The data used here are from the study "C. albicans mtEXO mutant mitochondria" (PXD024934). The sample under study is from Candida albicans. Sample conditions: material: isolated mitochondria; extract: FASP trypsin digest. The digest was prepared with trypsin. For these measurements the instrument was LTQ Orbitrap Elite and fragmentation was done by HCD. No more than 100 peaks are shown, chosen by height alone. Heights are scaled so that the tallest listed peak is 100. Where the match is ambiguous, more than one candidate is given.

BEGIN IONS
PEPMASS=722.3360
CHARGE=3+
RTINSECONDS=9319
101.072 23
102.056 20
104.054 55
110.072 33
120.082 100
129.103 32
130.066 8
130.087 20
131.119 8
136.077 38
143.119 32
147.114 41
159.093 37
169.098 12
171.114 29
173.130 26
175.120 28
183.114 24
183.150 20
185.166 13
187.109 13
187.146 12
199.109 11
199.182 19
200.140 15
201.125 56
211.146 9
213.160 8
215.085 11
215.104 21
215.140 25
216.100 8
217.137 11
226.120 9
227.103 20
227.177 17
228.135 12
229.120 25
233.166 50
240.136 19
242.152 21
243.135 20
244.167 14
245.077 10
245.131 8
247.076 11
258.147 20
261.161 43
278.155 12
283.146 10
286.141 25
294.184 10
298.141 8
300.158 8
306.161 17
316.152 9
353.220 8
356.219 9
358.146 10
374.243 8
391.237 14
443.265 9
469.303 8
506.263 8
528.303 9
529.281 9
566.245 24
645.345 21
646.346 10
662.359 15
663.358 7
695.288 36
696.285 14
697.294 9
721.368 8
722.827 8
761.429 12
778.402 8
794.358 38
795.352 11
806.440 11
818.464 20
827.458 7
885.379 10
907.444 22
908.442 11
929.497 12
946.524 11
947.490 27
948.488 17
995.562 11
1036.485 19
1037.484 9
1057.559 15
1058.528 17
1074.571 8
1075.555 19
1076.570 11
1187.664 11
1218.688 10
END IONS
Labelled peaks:
| m/z | ion |
|---|---|
| 175.120 | y_1 +R |
| 306.161 | y_2 +M |
| 566.245 | y_4 +ME |
| 695.288 | y_5 +E |
| 794.358 | y_6 +V |
| 907.444 | y_7 +L |
| 1036.485 | y_8 +E |
| 215.104 | b_2 +VD |
| 316.152 | b_3 +T |
| 298.141 | b_3-H2O |
| 187.109 | a_2 |
| 102.056 | E immonium |
| 104.054 | M immonium |
| 696.285 | y_5 isotope |
| 697.294 | y_5 2nd isotope |
| 908.442 | y_7 isotope |
| 1037.484 | y_8 isotope |
Plausible peptides:
  VDTIDDPEMLELVEMEMR - 99%
Modifications: none
Calculated monoisotopic mass: 2163.9738 Da
Mass error: +5.7 ppm
Cleavages seen: 9 of 17
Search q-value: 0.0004
Protein's organism: Candida albicans